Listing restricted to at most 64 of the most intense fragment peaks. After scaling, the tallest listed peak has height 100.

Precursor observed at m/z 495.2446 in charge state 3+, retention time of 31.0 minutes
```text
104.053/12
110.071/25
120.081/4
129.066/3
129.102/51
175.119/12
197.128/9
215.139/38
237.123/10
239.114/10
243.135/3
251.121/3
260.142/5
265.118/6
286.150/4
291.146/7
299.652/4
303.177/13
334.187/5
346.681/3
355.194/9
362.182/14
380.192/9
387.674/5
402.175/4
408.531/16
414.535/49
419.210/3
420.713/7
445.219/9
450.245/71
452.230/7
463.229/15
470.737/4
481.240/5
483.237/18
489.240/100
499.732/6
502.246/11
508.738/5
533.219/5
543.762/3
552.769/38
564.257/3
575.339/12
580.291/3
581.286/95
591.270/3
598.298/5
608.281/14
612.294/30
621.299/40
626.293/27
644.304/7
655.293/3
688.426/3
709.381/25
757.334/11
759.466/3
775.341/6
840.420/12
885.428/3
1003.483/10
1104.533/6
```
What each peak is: 104.053 (imm M); 110.071 (imm H); 120.081 (imm F); 175.119 (y1); 215.139 (a2); 237.123 (int. TY-28); 239.114 (int. HT); 243.135 (b2); 260.142 (int. MK); 265.118 (int. TY); 286.150 (y2-17); 291.146 (y4^2+); 303.177 (y2); 346.681 (y5-17^2+); 355.194 (y5^2+); 362.182 (b3-18); 380.192 (b3); 402.175 (int. HTY); 414.535 (y9^3+); 420.713 (y6^2+); 450.245 (y3); 452.230 (y10^3+); 463.229 (b4-18); 481.240 (b4); 489.240 (precursor-18^3+); 502.246 (y7^2+); 508.738 (b8-18^2+); 533.219 (int. HTYM); 543.762 (y8-18^2+); 552.769 (y8^2+); 564.257 (y4-17); 581.286 (y4); 612.294 (y9-18^2+); 621.299 (y9^2+); 626.293 (b5-18); 644.304 (b5); 709.381 (y5); 757.334 (b6-18); 775.341 (b6); 840.420 (y6); 885.428 (b7-18); 1003.483 (y7); 1104.533 (y8)
First choice: EIHTYMKMFQR [high]
PTMs: none
Molecular formula: C66H102N18O17S2
Monoisotopic mass: 1482.7112 Da
Precursor error: +0.5 ppm
Residues the ladder does not order: none

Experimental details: Sample details: run type: standard; material: synthetic tryptic peptide pool. Measured on Orbitrap Fusion ETD (HCD). No biological sample was used; the peptides were synthesised.